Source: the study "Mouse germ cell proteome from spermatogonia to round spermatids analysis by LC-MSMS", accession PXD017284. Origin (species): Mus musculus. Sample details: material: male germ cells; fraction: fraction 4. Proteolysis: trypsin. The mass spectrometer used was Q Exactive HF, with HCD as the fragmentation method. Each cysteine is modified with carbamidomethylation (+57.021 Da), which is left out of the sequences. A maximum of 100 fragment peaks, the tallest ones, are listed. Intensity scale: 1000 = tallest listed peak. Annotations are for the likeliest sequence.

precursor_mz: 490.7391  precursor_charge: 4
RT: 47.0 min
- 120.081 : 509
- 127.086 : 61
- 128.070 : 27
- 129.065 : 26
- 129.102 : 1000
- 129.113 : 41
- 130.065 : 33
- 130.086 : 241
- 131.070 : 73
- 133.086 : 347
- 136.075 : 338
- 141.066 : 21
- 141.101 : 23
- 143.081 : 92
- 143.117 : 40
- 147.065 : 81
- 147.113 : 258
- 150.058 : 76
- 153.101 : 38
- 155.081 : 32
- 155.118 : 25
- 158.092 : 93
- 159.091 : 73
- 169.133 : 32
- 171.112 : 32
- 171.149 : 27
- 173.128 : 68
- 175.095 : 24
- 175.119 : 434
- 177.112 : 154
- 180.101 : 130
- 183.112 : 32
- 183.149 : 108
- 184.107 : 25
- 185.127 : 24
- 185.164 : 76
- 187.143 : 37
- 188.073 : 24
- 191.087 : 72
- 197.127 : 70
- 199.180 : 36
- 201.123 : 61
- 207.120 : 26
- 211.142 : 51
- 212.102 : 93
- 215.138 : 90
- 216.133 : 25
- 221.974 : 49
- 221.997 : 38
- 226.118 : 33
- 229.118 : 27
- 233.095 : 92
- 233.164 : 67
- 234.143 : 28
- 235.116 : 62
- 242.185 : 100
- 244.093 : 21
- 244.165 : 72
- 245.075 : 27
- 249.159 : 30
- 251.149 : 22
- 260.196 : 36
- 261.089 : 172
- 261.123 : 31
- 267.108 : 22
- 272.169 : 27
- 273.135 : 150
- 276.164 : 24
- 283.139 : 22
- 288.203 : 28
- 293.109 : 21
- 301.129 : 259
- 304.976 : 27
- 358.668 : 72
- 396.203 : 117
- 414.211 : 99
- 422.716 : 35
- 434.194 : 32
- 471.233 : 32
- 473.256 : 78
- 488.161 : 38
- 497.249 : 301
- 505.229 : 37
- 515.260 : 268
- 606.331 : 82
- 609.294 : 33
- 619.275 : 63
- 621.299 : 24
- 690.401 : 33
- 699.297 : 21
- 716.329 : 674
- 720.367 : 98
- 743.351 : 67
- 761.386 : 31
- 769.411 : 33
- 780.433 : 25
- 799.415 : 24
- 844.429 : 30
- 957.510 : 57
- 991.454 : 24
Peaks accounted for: 175.119 = y1 | 434.194 = y4 | 505.229 = y5 | 619.275 = y6 | 716.329 = y7 | 358.668 = y7 2+ | 844.429 = y8 | 422.716 = y8 2+ | 957.510 = y9 | 609.294 = y11 2+ | 301.129 = b2 | 414.211 = b3 | 515.260 = b4 | 743.351 = b6 | 158.092 = y1-NH3 | 699.297 = y7-NH3 | 396.203 = b3-H2O | 497.249 = b4-H2O | 273.135 = a2 | 283.139 = internal PNA | 129.113 = R immonium | 136.075 = Y immonium
Leading candidate: HYITPMMELKPNAGSDR (99%)
Molecular formula: C84H134N24O26S2; Precursor error: -3.5 ppm; Matched intensity: 35%; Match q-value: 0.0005; Protein: Ran-specific GTPase-activating protein (Ranbp1, P34022); Taxon: Mus musculus; Measured neutral mass: 1958.927 Da; Order not fixed by the main ion series: H1-Y2, P5-M6, M7-E8, G14-D16